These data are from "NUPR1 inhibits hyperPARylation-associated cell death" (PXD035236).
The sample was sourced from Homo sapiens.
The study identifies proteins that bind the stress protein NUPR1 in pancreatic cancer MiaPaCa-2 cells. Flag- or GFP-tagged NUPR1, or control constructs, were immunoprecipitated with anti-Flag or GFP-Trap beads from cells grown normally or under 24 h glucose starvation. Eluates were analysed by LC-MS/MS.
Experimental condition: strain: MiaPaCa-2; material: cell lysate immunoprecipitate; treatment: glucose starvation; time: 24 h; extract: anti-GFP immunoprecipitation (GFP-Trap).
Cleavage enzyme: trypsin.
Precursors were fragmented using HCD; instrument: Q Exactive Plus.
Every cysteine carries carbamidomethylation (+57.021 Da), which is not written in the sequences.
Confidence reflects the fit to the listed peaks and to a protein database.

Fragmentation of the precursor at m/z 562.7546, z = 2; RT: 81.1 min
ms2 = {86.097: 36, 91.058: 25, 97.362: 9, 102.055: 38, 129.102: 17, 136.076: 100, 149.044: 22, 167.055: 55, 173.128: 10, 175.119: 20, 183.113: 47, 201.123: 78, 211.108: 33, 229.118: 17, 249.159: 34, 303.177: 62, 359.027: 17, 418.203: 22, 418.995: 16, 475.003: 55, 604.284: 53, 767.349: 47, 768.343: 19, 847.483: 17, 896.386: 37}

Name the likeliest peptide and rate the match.
EVEYWDQR
Certainty: very strong, 99%

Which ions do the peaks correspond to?
102.06 = a1+; 136.08 = imm. Y; 175.12 = y1+; 201.12 = a2+; 211.11 = b2-H2O+; 229.12 = b2+; 303.18 = y2+; 418.20 = y3+; 604.28 = y4+; 767.35 = y5+; 896.39 = y6+

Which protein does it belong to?
EEF1A lysine methyltransferase 4 (EEF1AKMT4, P0DPD7), residues 22 to 29; it is shared, with other genes numbering 1.

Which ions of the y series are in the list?
y1, y2, y3, y4, y5 and y6.

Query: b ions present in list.
b2.

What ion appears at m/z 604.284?
m/z 604.284 is assigned as y4+, that is, the last 4 residues (WDQR), charge 1+.